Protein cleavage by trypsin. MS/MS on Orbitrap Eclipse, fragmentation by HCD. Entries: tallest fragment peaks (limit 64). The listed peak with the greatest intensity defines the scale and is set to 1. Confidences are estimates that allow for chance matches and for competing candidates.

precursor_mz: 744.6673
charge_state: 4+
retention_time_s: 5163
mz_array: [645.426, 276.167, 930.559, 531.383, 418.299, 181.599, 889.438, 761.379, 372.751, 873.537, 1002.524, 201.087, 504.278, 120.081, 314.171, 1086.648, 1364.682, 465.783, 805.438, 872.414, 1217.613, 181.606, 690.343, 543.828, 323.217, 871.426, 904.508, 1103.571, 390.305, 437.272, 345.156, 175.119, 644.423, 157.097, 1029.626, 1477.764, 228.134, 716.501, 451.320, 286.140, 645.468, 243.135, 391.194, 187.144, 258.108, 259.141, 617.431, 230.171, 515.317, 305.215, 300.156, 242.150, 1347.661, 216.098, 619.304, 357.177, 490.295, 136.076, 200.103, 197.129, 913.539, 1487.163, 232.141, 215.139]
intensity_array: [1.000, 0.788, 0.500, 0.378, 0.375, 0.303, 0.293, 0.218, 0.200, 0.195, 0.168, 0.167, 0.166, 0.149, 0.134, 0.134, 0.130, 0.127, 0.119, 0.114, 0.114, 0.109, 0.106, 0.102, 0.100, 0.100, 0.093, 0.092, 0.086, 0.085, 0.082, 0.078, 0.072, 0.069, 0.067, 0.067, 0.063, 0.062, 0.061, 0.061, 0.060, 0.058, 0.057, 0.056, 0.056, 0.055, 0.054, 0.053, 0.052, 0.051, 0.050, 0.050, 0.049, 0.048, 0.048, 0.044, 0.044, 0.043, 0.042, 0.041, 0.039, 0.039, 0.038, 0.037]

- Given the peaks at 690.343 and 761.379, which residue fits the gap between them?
  Taking the difference yields 71.036, in agreement with alanine (A), residue mass 71.037.

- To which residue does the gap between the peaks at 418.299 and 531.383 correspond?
  The spacing comes out at 113.084. That corresponds to leucine or isoleucine (L/I), residue mass 113.084.

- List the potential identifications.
  * [TMTpro]-LINVEGVGVAELLFNTIQAADIDTR [0.99]

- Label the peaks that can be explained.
  175.119 is y(1), 276.167 is y(2), 391.194 is y(3), 504.278 is y(4), 619.304 is y(5), 690.343 is y(6), 761.379 is y(7), 889.438 is y(8), 1002.524 is y(9), 1103.571 is y(10), 1217.613 is y(11), 1364.682 is y(12), 1477.764 is y(13), 418.299 is b(1), 531.383 is b(2), 645.426 is b(3), 873.537 is b(5), 930.559 is b(6), 1029.626 is b(7), 1086.648 is b(8), 259.141 is y(2)-NH3, 871.426 is y(8)-H2O, 872.414 is y(8)-NH3, 1347.661 is y(12)-NH3, 913.539 is b(6)-NH3, 390.305 is a(1), 617.431 is a(3), 157.097 is internal GV, 187.144 is internal TI-CO, 197.129 is internal TI-H2O, 200.103 is internal QA, 201.087 is internal AE, 215.139 is internal TI, 216.098 is internal NT, 228.134 is internal IN, 242.150 is internal IQ, 243.135 is internal EL, 258.108 is internal AAD, 286.140 is internal VEG, 300.156 is internal VAE, 314.171 is internal AEL, 357.177 is internal GVAE, 120.081 is Imm-F, 305.215 is whole tag

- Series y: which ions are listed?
  y1, y2, y3, y4, y5, y6, y7, y8, y9, y10, y11, y12 and y13.

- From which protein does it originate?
  Actin-related protein 2 (Actr2, P61161), residues 270 to 294.

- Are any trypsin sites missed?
  Zero.

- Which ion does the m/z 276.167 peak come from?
  The identity of the m/z 276.167 peak is y(2): the last 2 residues (TR), charge 1+.